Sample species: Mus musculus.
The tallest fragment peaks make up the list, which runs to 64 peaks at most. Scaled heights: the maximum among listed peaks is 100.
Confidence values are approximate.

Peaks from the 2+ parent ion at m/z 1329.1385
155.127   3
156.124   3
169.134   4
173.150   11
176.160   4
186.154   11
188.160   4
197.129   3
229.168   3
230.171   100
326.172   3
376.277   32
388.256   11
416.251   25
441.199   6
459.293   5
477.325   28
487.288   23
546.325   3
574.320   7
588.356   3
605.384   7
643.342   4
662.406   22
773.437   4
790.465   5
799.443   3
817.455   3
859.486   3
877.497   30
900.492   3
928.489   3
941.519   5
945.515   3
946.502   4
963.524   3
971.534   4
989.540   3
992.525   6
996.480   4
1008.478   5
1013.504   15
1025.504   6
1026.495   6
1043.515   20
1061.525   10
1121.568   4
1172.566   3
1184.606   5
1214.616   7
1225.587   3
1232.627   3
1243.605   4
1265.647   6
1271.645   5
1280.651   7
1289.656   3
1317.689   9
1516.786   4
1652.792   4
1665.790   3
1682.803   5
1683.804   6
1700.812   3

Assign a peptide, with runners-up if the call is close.
(tmt)-WASS(ph)REDAGAPVEDSQGQTK(tmt)
Est. probability: 90%
Other candidates: (tmt)-WAS(ph)SREDAGAPVEDSQGQTK(tmt) (10%)

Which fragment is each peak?
376.277  y1 +K(tmt)
477.325  y2 +T
605.384  y3 +Q
662.406  y4 +G
790.465  y5 +Q
877.497  y6 +S
992.525  y7 +D
1121.568  y8 +E
1317.689  y10 +PV
1516.786  y13 +AGA
416.251  b1 +(tmt)-W
487.288  b2 +A
574.320  b3 +S
588.356  y3-NH3
773.437  y5-NH3
859.486  y6-H2O
643.342  b4-H3PO4
799.443  b5-H3PO4
928.489  b6-H3PO4
1043.515  b7-H3PO4
1682.803  b14-H3PO4
388.256  a1
459.293  a2
546.325  a3
169.134  int. PV-CO
197.129  int. PV
326.172  int. PVE
441.199  int. PVED
230.171  whole tag
1683.804  b14-H3PO4 iso1

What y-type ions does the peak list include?
y1, y2, y3, y4, y5, y6, y7, y8, y10 and y13.